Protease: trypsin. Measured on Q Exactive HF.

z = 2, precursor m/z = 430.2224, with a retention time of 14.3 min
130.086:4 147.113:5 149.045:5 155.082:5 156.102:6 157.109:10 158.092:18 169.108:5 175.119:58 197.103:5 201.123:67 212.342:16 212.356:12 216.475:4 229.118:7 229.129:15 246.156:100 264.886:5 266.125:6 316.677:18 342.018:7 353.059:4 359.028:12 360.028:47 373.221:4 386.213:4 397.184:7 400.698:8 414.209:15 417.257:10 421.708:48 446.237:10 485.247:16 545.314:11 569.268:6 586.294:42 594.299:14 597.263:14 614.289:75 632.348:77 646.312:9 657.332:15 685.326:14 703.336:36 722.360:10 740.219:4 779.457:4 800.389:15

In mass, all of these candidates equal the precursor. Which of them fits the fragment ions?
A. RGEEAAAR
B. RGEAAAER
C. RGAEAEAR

Option C.

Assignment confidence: 0.99
Interpreted peaks: 157.109 y1-H2O | 158.092 y1-NH3 | 175.119 y1 | 197.103 b2-NH3 | 229.129 y2-NH3 | 246.156 y2 | 386.213 a4 | 397.184 b4-NH3 | 414.209 b4 | 421.708 prec-NH3++ | 446.237 y4 | 485.247 b5 | 586.294 a6 | 597.263 b6-NH3 | 614.289 b6 | 646.312 y6 | 657.332 a7 | 685.326 b7 | 703.336 y7